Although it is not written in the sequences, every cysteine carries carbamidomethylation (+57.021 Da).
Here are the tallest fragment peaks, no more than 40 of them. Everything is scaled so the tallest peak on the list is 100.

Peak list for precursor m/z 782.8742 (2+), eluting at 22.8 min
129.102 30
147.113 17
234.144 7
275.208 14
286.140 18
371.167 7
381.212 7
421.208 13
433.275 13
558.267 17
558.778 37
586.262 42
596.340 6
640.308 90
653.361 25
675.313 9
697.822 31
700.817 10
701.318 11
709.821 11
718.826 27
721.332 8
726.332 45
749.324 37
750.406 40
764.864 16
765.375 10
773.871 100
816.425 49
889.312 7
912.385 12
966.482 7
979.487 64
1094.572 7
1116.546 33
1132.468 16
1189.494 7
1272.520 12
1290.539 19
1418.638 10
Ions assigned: y1+ 147.113, y2+ 275.208, y4+ 433.275, y5+ 596.340, y6+ 653.361, y7+ 816.425, y8+ 979.487, y9+ 1116.546, y9++ 558.778, y10++ 640.308, y11++ 697.822, y12++ 726.332, b3+ 286.140, b5+ 586.262, b6+ 749.324, b7+ 912.385, b9+ 1132.468, b10+ 1189.494, b11+ 1290.539, b12+ 1418.638, b12++ 709.821, y1-H2O+ 129.102, b11-H2O+ 1272.520, b12-H2O++ 700.817, a5+ 558.267, a6+ 721.332, precursor-H2O++ 773.871, b12-H2O++ isotope 701.318
First choice: IGDYHYYGYGTKK
Estimated probability: 0.99
Next best: nothing close
Modifications: none; Formula: C74H101N17O21; Intensity explained: 83%; Backbone bonds with an ion: 12 of 12; Measured neutral mass: 1563.734 Da; Order not shown by the fragments: none

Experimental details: Acquired with HCD fragmentation. Source: synthetic peptides.